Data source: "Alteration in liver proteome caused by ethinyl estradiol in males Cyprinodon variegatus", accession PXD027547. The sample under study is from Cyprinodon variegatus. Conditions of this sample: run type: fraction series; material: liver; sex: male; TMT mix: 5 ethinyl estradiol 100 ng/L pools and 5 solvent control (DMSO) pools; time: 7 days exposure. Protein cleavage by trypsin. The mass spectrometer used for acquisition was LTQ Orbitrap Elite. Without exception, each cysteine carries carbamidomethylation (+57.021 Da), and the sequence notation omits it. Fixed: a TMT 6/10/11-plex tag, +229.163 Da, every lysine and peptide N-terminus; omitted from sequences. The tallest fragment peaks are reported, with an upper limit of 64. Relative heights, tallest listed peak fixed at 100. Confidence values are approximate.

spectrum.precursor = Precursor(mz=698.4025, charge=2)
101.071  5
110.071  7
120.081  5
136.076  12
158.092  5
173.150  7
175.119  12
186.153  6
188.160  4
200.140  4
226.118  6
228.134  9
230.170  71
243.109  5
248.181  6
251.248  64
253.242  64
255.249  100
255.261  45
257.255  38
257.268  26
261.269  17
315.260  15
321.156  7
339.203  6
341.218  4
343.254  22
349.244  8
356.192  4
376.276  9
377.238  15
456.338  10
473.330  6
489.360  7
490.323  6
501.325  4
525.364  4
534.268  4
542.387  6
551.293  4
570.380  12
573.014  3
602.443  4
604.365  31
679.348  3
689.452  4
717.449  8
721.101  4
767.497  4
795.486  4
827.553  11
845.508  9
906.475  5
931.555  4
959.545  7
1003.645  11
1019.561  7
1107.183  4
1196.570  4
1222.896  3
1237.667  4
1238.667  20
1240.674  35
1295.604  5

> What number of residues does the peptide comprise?
Residues: 9.

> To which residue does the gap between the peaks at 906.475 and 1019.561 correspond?
The residue matching the gap of 113.086 is leucine or isoleucine (L/I), residue mass 113.084.

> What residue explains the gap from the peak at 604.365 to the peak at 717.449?
Gap of 113.084 observed, consistent with residue mass 113.084 for leucine or isoleucine (L/I).

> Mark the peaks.
  230.17 intact tag
  604.37 b3
  377.24 b1
  175.12 y1
  136.08 imm Y
  845.51 b5
  717.45 b4
  349.24 a1
  321.16 y2-NH3
  959.55 b6
  1019.56 y8
  490.32 b2
  120.08 imm F
  101.07 imm Q
  906.48 y7
  158.09 y1-NH3
  689.45 a4
  534.27 y4-NH3
  551.29 y4
  931.56 a6
  679.35 y5

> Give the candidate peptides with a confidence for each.
FINLQNVYR
Certainty: very high, 99%

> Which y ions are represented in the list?
y1, y4, y5, y7 and y8.

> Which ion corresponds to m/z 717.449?
For m/z 717.449, the assignment is b4: the first 4 residues (FINL), charge 1+.